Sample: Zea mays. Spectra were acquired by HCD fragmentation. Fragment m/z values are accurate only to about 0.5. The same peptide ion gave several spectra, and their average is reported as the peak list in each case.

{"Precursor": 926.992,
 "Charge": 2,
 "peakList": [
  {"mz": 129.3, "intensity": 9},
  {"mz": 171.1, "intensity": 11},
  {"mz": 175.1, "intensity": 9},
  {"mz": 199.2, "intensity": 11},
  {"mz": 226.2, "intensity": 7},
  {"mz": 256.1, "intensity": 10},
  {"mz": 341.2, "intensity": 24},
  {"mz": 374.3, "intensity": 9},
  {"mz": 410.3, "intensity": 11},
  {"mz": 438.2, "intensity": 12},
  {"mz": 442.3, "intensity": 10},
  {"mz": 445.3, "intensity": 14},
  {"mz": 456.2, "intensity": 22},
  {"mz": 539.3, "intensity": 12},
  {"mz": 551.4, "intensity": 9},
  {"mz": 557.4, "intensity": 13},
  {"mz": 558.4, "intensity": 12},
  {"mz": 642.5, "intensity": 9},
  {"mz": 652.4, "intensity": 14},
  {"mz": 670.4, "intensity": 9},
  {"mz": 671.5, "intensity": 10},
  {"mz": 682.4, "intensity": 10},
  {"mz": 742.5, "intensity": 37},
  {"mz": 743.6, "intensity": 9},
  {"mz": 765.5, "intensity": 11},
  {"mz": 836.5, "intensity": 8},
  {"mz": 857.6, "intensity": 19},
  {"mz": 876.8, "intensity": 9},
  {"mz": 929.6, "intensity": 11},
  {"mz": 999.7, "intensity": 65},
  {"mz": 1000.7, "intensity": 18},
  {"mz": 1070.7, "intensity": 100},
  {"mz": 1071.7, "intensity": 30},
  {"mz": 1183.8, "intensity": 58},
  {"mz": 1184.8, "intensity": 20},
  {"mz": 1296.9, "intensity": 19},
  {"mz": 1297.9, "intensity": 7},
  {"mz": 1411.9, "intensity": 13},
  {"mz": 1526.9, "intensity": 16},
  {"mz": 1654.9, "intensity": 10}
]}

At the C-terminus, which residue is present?
Arginine (R)

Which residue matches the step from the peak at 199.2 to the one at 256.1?
Between the peaks lies a gap of 56.9, matching glycine (G), for which the residue mass is 57.0.

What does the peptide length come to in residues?
The peptide is 19 residues long.

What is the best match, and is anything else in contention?
TPGADDLLAAADALLAAQR (confident)

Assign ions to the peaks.
y1	175.1
y3	374.3
y4	445.3
y5	558.4
y6	671.5
y7	742.5
y8	857.6
y10	999.7
y11	1070.7
y12	1183.8
y13	1296.9
y14	1411.9
y15	1526.9
y17	1654.9
y18 2+	876.8
b2	199.2
b3	256.1
b5	442.3
b6	557.4
b7	670.4
b6-H2O	539.3
b7-H2O	652.4
b8-H2O	765.5
b9-H2O	836.5
a2	171.1
a7	642.5
y7 13C	743.6
y10 13C	1000.7
y11 13C	1071.7
y12 13C	1184.8
y13 13C	1297.9